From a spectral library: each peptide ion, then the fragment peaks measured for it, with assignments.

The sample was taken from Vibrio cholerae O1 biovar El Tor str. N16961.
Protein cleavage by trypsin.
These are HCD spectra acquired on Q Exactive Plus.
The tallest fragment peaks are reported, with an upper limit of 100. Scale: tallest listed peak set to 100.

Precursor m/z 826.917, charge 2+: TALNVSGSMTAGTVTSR
101.071 3
110.071 4
120.080 3
129.102 20
130.049 4
136.075 11
145.097 10 a2
147.076 12
147.112 9
173.092 25 b2
174.160 13
175.119 12 y1
186.123 8 int(NV-CO)
201.122 3 int(TV)
214.118 4 int(NV)
216.096 3
227.138 2
228.133 18 int(LN)
229.235 3
234.145 2
253.081 2
262.150 3 y2
268.165 2 b3-H2O
283.103 3
286.175 11 b3
297.155 2
299.170 3 int(ALN)
311.171 2
315.168 2
327.128 3
327.165 3
349.169 2
353.531 2
354.175 3
355.159 10
355.198 3
363.200 4 y3
368.191 3
381.177 4
382.171 4
383.154 4
386.205 3
400.220 16 b4
409.175 3
454.265 7
457.244 14
462.267 3 y4
481.272 2 b5-H2O
482.260 6 b5-NH3
499.285 14 b5
530.330 4
611.355 3
620.332 17 y6
645.777 4
691.369 8 y7
693.305 8
747.411 8
777.378 3
779.428 3
792.421 21 y8
809.397 3
842.505 3
913.478 7
923.464 15 y9
1000.397 3
1010.498 17 y10
1011.480 4
1048.506 3
1067.510 43 y11
1113.452 4
1114.434 11
1136.518 9 y12-H2O
1150.505 3
1154.546 100 y12
1227.518 9
1253.615 20 y13
1254.603 11
1367.662 17 y14
1368.639 9
Confidence: 99%

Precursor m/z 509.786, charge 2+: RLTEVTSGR
101.071 14
102.055 13 imm(E)
110.071 16
112.075 4
112.087 15 imm(R-NH3)
115.086 15
116.070 11
120.080 100
129.102 52
130.086 14
131.081 22
136.075 27
141.101 7
143.117 18
147.112 29
157.096 13
157.108 17 y1-H2O
157.133 21
158.092 30 y1-NH3
159.076 12
159.091 11
159.112 16
169.096 20
171.112 7
172.107 5
173.128 8
175.118 61 y1
183.149 17
185.127 7
185.164 15
187.107 30
187.143 18
189.086 5
199.180 24
200.139 8
201.122 22
205.099 13
211.144 12
215.101 17
215.117 7 y2-NH3
215.139 10
225.170 17
227.174 13
233.094 12
234.144 4
235.106 10
243.133 7
249.158 8
253.164 4 b2-NH3
302.145 14 y3-NH3
310.174 15
401.285 8
402.215 10 y4-H2O
403.191 4 y4-NH3
423.259 20
445.219 9
448.215 10
460.286 4
474.214 5
480.259 12
487.770 21
492.269 8
500.283 23 b4
501.271 89 prec-NH3(2+)
519.285 24 y5
536.346 14
542.270 62
563.239 11
573.365 9
575.372 7
599.345 16 b5
601.399 7
602.403 14
603.252 7
640.274 10
649.424 17
657.294 61
676.325 13
688.399 13
700.399 17 b6
704.409 9
706.372 12
730.456 11
749.371 28 y7
787.428 9 b7
790.393 4
803.428 14
804.361 61
805.381 20
816.464 9
833.446 15
844.451 22 b8
845.444 12 y8-NH3
859.502 12
862.458 53 y8
872.446 9
901.380 4
919.382 27
920.403 15
959.508 20
Confidence: 99%

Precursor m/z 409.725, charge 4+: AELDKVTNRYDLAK
101.107 4 imm(K)
102.055 23 imm(E)
104.053 2
110.060 2
110.071 22
120.080 4
128.071 2
129.102 90 y1-H2O
130.086 36 y1-NH3
136.076 8 imm(Y)
138.055 1
147.113 45 y1
147.125 2
155.082 11
157.133 2
159.091 2
173.092 33 a2
175.119 10
183.113 4
183.149 5
185.128 1
187.144 17
197.128 6
199.108 1
199.180 2
201.087 15 b2
201.123 8 y2-NH3
209.092 2
215.139 20
218.150 8 y2
225.100 2
225.122 2
226.119 10
226.154 4
227.102 6
229.119 4
244.129 8
251.151 2
278.153 7
301.661 2
302.160 4
331.234 11 y3
339.142 1
343.198 1 int(DKV)
345.667 6
356.132 2
391.210 2
392.193 4
400.709 2
401.201 21
413.180 18
456.280 2 int(LDKV)
464.231 18
468.226 2
484.322 1
490.764 5 y8(2+)
505.810 1
516.225 5
524.250 1
525.314 1
540.293 11 y9(2+)
541.283 2
544.219 7
567.313 2
575.264 2
584.310 2
593.267 7
593.355 2
595.825 2 y10-NH3(2+)
601.307 5
602.309 6
603.334 8
604.347 9 y10(2+)
608.801 4
609.307 6
644.316 1 b11-H2O(2+)
650.286 9
653.344 2 y11-NH3(2+)
654.317 1
655.296 2
661.859 11 y11(2+)
672.316 14
680.370 5
689.240 1
690.327 100
704.407 2
749.355 9
763.370 4
806.414 2
834.406 7
862.432 6 y7-NH3
879.460 1 y7
905.481 1
933.468 4
980.511 6 y8
990.529 1
992.467 2
1079.592 3 y9
1105.547 4
1176.598 4
Confidence: 99%

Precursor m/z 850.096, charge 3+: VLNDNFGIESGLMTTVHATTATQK
110.071 9 imm(H)
120.081 14 imm(F)
129.102 15 y1-H2O
130.086 7 y1-NH3
136.075 3
143.117 9 int(GI-CO)
147.112 9 y1
169.096 8
171.112 6 int(GI)
185.164 100 a2
200.138 3 int(LN-CO)
202.081 4 int(ND-CO)
213.159 43 b2
228.133 10 int(LN)
229.545 3
230.076 28 int(ND)
234.123 7 int(NF-CO)
257.159 4 y2-H2O
258.144 13 y2-NH3
262.117 8 int(NF)
275.169 10 y2
319.139 7 int(NFG)
327.201 11 b3
343.160 9 int(LND)
344.119 20 int(NDN)
359.190 4 y3-NH3
369.176 4
376.218 16 y3
377.142 7 int(DNF)
387.185 4 int(GIES)
426.198 7
429.226 7 y8(2+)
434.166 6 int(DNFG)
440.174 4
442.228 13 b4
444.205 7
446.163 8
447.259 12 y4
457.201 3 int(LNDN)
463.193 3
491.184 12 int(NDNF)
494.221 12
511.247 12
529.290 3 y10(2+)
531.179 8
539.239 17 b5-NH3
548.209 4
548.301 10 y5
556.269 7 b5
558.295 4
579.806 3 y11(2+)
641.298 6
644.261 6
645.326 7 y12(2+)
649.347 31 y6
658.311 10
686.307 9 b6-NH3
702.362 3
703.333 9 b6
704.352 3
720.387 34 y7
726.292 7
730.373 9 y14(2+)
743.332 7 b7-NH3
765.383 7 y15-NH3(2+)
773.897 16 y15(2+)
774.396 18 y15(2+) isotope
789.369 8
829.412 11 y16-H2O(2+)
829.909 14 y16-NH3(2+)
838.415 36 y16(2+)
856.408 7 b8-NH3
857.442 69 y8
894.956 8 y17(2+)
895.455 9 y17(2+) isotope
914.453 7 y18-H2O(2+)
923.468 39 y18(2+)
956.512 24 y9
957.503 8
997.009 12 y19(2+)
997.509 16 y19(2+) isotope
1003.496 7
1054.514 7
1057.558 27 y10
1111.527 7 y21(2+)
1132.536 7
1158.606 49 y11
1160.579 8
1168.553 12 y22(2+)
1265.686 13
1289.647 39 y12
1291.637 5
1402.707 3
1459.761 12 y14
1460.732 11
1546.793 13 y15
1547.766 13
1675.795 8
1676.847 12
1677.784 3
Confidence: 99%

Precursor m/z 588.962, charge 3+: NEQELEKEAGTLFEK
101.071 9 imm(Q)
102.055 14 imm(E)
110.071 4
119.049 5
120.081 24 imm(F)
129.066 5
129.102 39 y1-H2O
130.086 14 y1-NH3
136.076 100
141.102 18
147.113 24 y1
153.102 5
157.061 5
169.097 10
171.113 9
171.149 10
173.128 20
175.119 15
187.144 30
193.097 8
199.071 7
199.107 4
199.180 8
201.105 6
201.123 10
215.139 8
216.097 17 a2
221.092 31
226.082 8 b2-H2O
229.100 8
233.129 5
240.097 5 int(EAG-H2O)
240.134 9
242.150 5
244.092 9 b2
258.109 5 int(EAG)
258.144 11 y2-H2O
260.197 10
276.155 8 y2
288.203 6
335.134 18
342.183 12
355.233 5
370.245 7
371.229 8 int(LEK)
388.254 14
421.762 28
423.224 14 y3
440.752 7
455.269 5
461.757 13
489.255 5
501.339 21
504.270 6
511.779 6 y9(2+)
526.809 7
536.310 7 y4
538.778 7
546.201 5
565.313 5
580.306 6
583.330 12
602.341 8
614.422 31
617.355 5
637.368 4
673.331 4
676.318 6
688.360 4 y12-H2O(2+)
694.376 22 y6
696.412 9
697.366 5 y12(2+)
701.413 6
714.887 19
745.465 20
750.411 4
752.399 6
752.884 11 y13-NH3(2+)
761.389 4 y13(2+)
765.416 19 y7
767.391 4
784.325 6
798.932 9
816.435 14
817.426 5
830.905 9
831.409 11
842.515 83
876.446 6 y8-H2O
894.457 15 y8
956.560 5
962.504 14
977.499 6
979.499 12
1013.586 13
1022.552 7 y9
1024.552 14
1052.613 8
1102.572 7
1151.593 5 y10
Confidence: 99%

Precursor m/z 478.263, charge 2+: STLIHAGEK
102.055 1 imm(E)
110.071 20 imm(H)
116.070 33
129.102 17 y1-H2O
130.086 13 y1-NH3
136.075 2
143.081 27
143.118 1
147.112 18 y1
161.091 37 a2
166.061 2
171.076 16 b2-H2O
181.108 2 int(HA-CO)
187.143 14 int(TL-CO)
189.086 37 b2
199.180 15 int(LI-CO)
209.102 14 int(HA)
215.138 7 int(TL)
227.175 3 int(LI)
234.121 2
239.138 1
240.134 2
248.114 2
251.149 8 int(IH)
256.164 3
258.144 3 y2-H2O
266.123 3 int(HAG)
266.149 2
271.138 7 y5(2+)
276.154 2 y2
284.159 53 b3-H2O
302.169 13 b3
322.186 8 int(IHA)
327.680 5 y6(2+)
333.175 20 y3
350.180 2
364.232 12 int(LIH)
367.169 2
379.208 3 int(IHAG)
384.223 8 y7(2+)
386.200 2 y4-H2O
387.257 3 a4
395.165 15 int(HAGE)
404.212 50 y4
413.175 7
415.252 2 b4
425.741 1 y8-H2O(2+)
434.745 5 y8(2+)
435.270 6 int(LIHA)
469.257 3 prec-H2O(2+)
480.253 2
492.290 3
506.236 3
508.248 9
523.260 14 y5-H2O
524.252 1
524.318 3 a5
526.259 4
541.271 100 y5
552.314 6 b5
585.300 1
593.338 3
621.332 9
623.345 3 b6
636.342 7 y6-H2O
639.342 3
654.353 84 y6
680.371 3 b7
749.430 4 y7-H2O
767.437 70 y7
768.308 1
781.413 1 a8
809.410 5 b8
868.488 4 y8
Confidence: 99%